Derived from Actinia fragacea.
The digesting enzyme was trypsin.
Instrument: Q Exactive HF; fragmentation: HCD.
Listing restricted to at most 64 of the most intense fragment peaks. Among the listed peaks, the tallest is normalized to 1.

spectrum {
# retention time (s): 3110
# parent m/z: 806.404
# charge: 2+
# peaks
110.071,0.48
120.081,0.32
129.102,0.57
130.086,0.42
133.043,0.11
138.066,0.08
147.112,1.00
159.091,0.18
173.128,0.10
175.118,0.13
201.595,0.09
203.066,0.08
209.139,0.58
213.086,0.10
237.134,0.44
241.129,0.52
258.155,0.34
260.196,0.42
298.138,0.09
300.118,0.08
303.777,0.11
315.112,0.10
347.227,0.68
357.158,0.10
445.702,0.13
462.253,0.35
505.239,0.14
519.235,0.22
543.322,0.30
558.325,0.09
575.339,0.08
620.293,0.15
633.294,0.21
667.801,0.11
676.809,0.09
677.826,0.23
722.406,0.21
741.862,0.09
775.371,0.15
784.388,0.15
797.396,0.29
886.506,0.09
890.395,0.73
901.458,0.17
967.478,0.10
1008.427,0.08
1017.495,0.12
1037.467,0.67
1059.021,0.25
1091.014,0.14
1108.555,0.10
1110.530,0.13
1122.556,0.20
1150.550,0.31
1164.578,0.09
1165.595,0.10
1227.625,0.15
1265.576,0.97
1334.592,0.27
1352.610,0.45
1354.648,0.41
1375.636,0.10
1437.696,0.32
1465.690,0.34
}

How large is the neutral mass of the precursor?
From (m/z − 1.00728) × 2 we get 1610.793 Da.

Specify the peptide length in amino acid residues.
14 residues.

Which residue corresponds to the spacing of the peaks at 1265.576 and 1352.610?
With a residue mass of 87.032, serine (S) matches the gap of 87.034.

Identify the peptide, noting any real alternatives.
{"TRPFGSEDFIDSLK": "high"}

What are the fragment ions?
mz,ion
120.081,F immonium
129.102,y1-H2O+
130.086,y1-NH3+
147.112,y1+
203.066,int DS
241.129,b2-NH3+
258.155,b2+
260.196,y2+
347.227,y3+
445.702,b8++
462.253,y4+
519.235,b9++
575.339,y5+
620.293,y11-H2O++
633.294,b11++
667.801,b12-H2O++
676.809,b12++
677.826,y12++
722.406,y6+
775.371,b7+
797.396,precursor-H2O++
890.395,b8+
1037.467,b9+
1110.530,y10+
1122.556,a10+
1150.550,b10+
1265.576,b11+
1334.592,b12-H2O+
1352.610,b12+
1354.648,y12+
1437.696,a13+
1465.690,b13+

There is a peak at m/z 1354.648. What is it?
The ion observed at m/z 1354.648 is y12+. It represents the last 12 residues (PFGSEDFIDSLK), charge 1+.

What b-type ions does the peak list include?
b2, b7, b8, b9, b10, b11, b12 and b13.

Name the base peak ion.
You are looking at y1+ at m/z 147.112, which corresponds to the last residue (K), charge 1+.